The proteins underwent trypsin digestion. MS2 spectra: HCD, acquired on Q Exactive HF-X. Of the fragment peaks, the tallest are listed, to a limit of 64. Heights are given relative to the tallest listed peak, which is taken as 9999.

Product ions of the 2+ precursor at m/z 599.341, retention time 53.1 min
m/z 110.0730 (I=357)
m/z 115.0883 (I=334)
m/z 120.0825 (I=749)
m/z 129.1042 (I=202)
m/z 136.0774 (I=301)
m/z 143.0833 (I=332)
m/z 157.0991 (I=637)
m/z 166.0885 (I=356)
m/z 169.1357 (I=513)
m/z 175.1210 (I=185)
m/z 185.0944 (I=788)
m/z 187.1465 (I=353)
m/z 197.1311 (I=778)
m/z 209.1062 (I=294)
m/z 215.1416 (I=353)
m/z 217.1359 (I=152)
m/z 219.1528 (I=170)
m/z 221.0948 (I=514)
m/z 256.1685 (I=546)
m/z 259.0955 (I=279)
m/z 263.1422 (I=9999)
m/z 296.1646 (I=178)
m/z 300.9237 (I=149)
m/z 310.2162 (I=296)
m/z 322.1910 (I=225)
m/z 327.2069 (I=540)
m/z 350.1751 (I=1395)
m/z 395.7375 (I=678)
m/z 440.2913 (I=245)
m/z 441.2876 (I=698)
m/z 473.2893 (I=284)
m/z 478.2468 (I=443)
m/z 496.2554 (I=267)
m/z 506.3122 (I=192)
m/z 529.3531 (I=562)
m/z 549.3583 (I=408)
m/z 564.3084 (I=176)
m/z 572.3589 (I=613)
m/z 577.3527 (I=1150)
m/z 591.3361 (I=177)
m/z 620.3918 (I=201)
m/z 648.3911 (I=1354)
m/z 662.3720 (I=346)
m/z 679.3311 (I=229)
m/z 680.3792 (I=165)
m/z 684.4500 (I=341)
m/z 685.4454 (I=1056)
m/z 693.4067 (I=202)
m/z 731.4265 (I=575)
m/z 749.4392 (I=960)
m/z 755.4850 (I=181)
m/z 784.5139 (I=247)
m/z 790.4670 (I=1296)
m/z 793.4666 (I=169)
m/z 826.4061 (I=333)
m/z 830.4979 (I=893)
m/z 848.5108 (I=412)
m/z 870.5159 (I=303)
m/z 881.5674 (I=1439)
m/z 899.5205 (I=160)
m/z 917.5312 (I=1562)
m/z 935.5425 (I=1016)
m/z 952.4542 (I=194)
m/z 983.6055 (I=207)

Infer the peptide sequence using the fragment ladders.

The neutral mass calculated from the precursor m/z 599.341 and charge 2+ is 1196.667 Da.

y series | from C-terminus | start H2O + H+ (19.018):
y1 166.0885: +147.0707 = F
y2 263.1422: +97.0537 = P
y3 350.1751: +87.0329 = S
Remaining mass between the last y ion and MH+: 847.50 = a gap of unknown composition

b series, reading in from the N-terminus, initial value a proton (1.007):
b2 143.0833: +142.0760 = maybe A + A
b3 256.1685: +113.0852 = L/I
b4 327.2069: +71.0384 = A
b5 440.2913: +113.0844 = L/I
b6 577.3527: +137.0614 = H
b7 648.3911: +71.0384 = A
b8 749.4392: +101.0481 = T
b9 848.5108: +99.0716 = V
b10 935.5425: +87.0317 = S
Spacing between the final b ion and MH+ minus water: 244.12 = a gap, perhaps F + P, or L/I + M

Sequence with mass gaps: <gap 142.0760>LALHATVSPF. L is written for L/I.

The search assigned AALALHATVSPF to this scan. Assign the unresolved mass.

- AA: calculated 142.074, observed 142.0760
The peptide's calculated mass is 1196.655 Da.

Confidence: secure, 99%
Matched peaks:
110.0730  H immonium
115.0883  a2
120.0825  F immonium
143.0833  b2
157.0991  SP-28 internal
166.0885  y1
185.0944  SP internal
209.1062  HA internal
256.1685  b3
263.1422  y2
322.1910  ALH internal
327.2069  b4
350.1751  y3
440.2913  b5
549.3583  a6
577.3527  b6
620.3918  a7
648.3911  b7
731.4265  b8-18
749.4392  b8
830.4979  b9-18
848.5108  b9
917.5312  b10-18
935.5425  b10